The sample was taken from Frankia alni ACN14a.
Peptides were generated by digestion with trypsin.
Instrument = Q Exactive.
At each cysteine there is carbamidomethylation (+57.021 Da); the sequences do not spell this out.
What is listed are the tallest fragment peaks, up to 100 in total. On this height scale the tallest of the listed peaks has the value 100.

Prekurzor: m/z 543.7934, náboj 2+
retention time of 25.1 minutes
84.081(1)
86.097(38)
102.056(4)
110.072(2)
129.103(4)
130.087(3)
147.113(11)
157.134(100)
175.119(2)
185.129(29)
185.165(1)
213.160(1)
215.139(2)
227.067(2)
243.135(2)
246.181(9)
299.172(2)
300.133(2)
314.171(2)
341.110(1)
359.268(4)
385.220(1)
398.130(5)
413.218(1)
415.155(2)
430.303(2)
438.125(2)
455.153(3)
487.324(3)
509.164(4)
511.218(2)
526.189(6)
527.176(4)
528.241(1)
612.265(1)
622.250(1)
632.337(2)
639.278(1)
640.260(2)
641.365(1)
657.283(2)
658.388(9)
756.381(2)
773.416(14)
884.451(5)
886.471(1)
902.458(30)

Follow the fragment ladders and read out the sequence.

Precursor neutral mass is 1085.572 Da (m/z 543.7934, charge state 2+).

y series, C-terminal residue first, counted from water plus a proton (19.018):
y1 147.113: +128.095 = K
y2 246.181: +99.068 = V
y3 359.268: +113.087 = L/I
y4 430.303: +71.035 = A
y5 487.324: +57.021 = G
y7 658.388: +171.064 = a gap, perhaps G + N
y8 773.416: +115.028 = D
y9 902.458: +129.042 = E
The whole peptide (MH+) lies 184.12 above the last y ion, matching a gap, perhaps A + L/I

b ions in order from the N-terminus, measured from a proton (1.007):
b2 185.129: +184.122 = a gap, perhaps A + L/I
b3 314.171: +129.042 = E
b? 657.283: +343.112 = a gap of unknown composition

Sequence with mass gaps: [184.122]ED[171.064]GALVK. Mass does not tell L from I, so L stands for either.

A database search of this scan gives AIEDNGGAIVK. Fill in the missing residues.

184.122 Da is AI, whose residues add up to 184.121.
171.064 Da is NG, whose residues add up to 171.064.
Its calculated mass is 1085.572 Da, and the precursor gives 1085.572.

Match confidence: 99%
Peak assignments: 84.081 immonium K-NH3 | 86.097 immonium L/I | 102.056 immonium E | 129.103 y1-H2O | 130.087 y1-NH3 | 147.113 y1 | 157.134 a2 | 185.129 b2 | 185.165 int. IV-CO | 213.160 int. IV | 215.139 int. IE-CO | 243.135 int. IE | 246.181 y2 | 299.172 int. GGAI | 300.133 int. NGGA | 314.171 b3 | 359.268 y3 | 430.303 y4 | 487.324 y5 | 639.278 b7-H2O | 640.260 b7-NH3 | 641.365 y7-NH3 | 657.283 b7 | 658.388 y7 | 773.416 y8 | 884.451 y9-H2O | 902.458 y9